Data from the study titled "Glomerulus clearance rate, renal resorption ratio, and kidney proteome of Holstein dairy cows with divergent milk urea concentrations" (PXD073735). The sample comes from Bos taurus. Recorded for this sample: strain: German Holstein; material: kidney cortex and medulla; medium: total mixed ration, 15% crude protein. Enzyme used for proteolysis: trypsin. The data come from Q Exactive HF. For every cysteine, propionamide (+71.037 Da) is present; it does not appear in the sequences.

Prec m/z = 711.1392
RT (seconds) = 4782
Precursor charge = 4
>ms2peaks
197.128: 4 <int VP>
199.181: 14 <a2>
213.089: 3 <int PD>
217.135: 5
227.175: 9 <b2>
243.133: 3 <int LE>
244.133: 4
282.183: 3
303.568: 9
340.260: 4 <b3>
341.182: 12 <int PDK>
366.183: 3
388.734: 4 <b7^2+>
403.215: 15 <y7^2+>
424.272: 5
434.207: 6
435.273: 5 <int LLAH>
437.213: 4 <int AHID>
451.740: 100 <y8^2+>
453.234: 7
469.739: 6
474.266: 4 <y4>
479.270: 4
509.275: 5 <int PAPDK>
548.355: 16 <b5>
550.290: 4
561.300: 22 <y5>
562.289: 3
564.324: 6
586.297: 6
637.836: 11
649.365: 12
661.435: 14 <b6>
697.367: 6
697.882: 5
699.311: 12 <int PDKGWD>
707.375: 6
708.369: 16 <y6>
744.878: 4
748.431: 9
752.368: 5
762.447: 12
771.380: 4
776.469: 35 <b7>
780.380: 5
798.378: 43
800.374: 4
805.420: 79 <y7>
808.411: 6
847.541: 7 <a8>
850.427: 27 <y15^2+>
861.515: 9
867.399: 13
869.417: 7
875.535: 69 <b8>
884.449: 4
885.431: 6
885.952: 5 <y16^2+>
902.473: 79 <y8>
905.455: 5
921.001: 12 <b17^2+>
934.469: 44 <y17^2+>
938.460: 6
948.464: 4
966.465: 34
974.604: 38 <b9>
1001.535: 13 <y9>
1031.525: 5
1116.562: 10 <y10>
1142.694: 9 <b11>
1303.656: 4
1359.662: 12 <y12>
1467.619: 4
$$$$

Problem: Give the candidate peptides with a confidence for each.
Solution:
#1 ILLAHIDVVPAPDKGWDVPPFSGLER: 99%

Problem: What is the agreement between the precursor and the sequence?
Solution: Taking 711.1379 as the calculated m/z, the error equals +1.8 ppm.